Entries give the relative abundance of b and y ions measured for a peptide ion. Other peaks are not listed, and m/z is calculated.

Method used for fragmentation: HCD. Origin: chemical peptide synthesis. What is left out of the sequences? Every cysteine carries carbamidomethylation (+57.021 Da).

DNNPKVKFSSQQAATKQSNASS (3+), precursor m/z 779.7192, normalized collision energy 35
* 106.05	179 (y1)
* 193.08	408 (y2)
* 230.08	1000 (b2)
* 264.12	29 (y3)
* 344.12	277 (b3)
* 441.17	44 (b4)
* 559.29	86 (b10²⁺)
* 569.27	68 (b5)
* 623.31	85 (b11²⁺)
* 668.34	333 (b6)
* 687.34	65 (b12²⁺)
* 721.35	153 (y7)
* 722.86	93 (b13²⁺)
* 758.38	97 (b14²⁺)
* 771.36	63 (y15²⁺)
* 796.43	52 (b7)
* 808.90	110 (b15²⁺)
* 822.40	173 (y8)
* 872.95	48 (b16²⁺)
* 893.43	184 (y9)
* 936.98	54 (b17²⁺)
* 943.50	52 (b8)
* 964.47	165 (y10)
* 997.52	46 (y19²⁺)
* 1092.53	47 (y11)
* 1117.56	26 (b10)
* 1245.62	30 (b11)

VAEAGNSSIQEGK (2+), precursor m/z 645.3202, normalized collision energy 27
* 147.11	74 (y1)
* 171.11	720 (b2)
* 204.13	270 (y2)
* 300.16	378 (b3)
* 333.18	339 (y3)
* 371.19	125 (b4)
* 461.24	129 (y4)
* 560.27	292 (y11²⁺)
* 574.32	142 (y5)
* 595.79	102 (y12²⁺)
* 661.35	137 (y6)
* 748.38	444 (y7)
* 862.43	275 (y8)
* 919.45	1000 (y9)
* 990.49	769 (y10)
* 1119.53	659 (y11)

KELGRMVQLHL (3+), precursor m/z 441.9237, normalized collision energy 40
* 132.10	134 (y1)
* 258.14	44 (b2)
* 269.16	1000 (y2)
* 292.68	22 (b5²⁺)
* 358.20	24 (b6²⁺)
* 371.23	17 (b3)
* 382.24	59 (y3)
* 407.73	123 (b7²⁺)
* 448.76	10 (y7²⁺)
* 471.76	84 (b8²⁺)
* 477.27	66 (y8²⁺)
* 510.30	38 (y4)
* 533.81	51 (y9²⁺)
* 584.35	28 (b5)
* 598.33	57 (y10²⁺)
* 609.37	13 (y5)
* 715.39	23 (b6)
* 740.41	19 (y6)
* 942.52	131 (b8)
* 953.53	31 (y8)
* 1055.60	15 (b9)

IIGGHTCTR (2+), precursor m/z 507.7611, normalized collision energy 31
* 175.12	25 (y1)
* 227.18	85 (b2)
* 276.17	14 (y2)
* 284.20	13 (b3)
* 337.66	107 (y5²⁺)
* 366.17	65 (y6²⁺)
* 394.68	456 (y7²⁺)
* 436.20	44 (y3)
* 451.22	396 (y8²⁺)
* 478.28	16 (b5)
* 537.24	159 (y4)
* 674.30	61 (y5)
* 731.33	64 (y6)
* 788.35	1000 (y7)
* 840.40	5 (b8)
* 901.43	105 (y8)

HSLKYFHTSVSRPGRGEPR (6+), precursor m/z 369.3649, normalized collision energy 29
* 136.59	6 (y2²⁺)
* 156.10	5 (b4³⁺)
* 175.12	160 (y1)
* 225.10	894 (b2)
* 233.64	28 (b4²⁺)
* 256.81	46 (y7³⁺)
* 272.17	875 (y2)
* 305.16	88 (b7³⁺)
* 307.67	13 (y5²⁺)
* 308.84	18 (y8³⁺)
* 315.17	57 (b5²⁺)
* 336.18	36 (y6²⁺)
* 337.85	147 (y9³⁺)
* 338.18	297 (b3)
* 338.84	12 (b8³⁺)
* 370.88	314 (y10³⁺)
* 384.71	311 (y7²⁺)
* 388.71	53 (b6²⁺)
* 399.89	1000 (y11³⁺)
* 401.21	17 (y3)
* 433.57	987 (y12³⁺)
* 457.24	107 (b7²⁺)
* 458.24	57 (y4)
* 466.28	46 (b4)
* 479.26	448 (y13³⁺)
* 506.28	28 (y9²⁺)
* 514.27	117 (b13³⁺)
* 528.28	180 (y14³⁺)
* 533.28	10 (b14³⁺)
* 551.28	16 (b9²⁺)
* 555.81	21 (y10²⁺)
* 582.63	36 (y15³⁺)
* 599.33	54 (y11²⁺)
* 625.33	10 (y16³⁺)
* 629.34	16 (b5)
* 647.33	17 (b17³⁺)
* 649.85	65 (y12²⁺)
* 768.41	7 (y7)
* 776.41	29 (b6)

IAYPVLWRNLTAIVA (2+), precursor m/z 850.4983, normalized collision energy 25
* 185.13	433 (b2)
* 189.12	635 (y2)
* 348.19	333 (b3)
* 664.38	334 (b11²⁺)
* 699.90	1000 (b12²⁺)
* 756.44	251 (b13²⁺)
* 1043.60	263 (y9)
* 1327.75	286 (b11)
* 1352.80	475 (y12)
* 1398.79	649 (b12)
* 1511.87	313 (b13)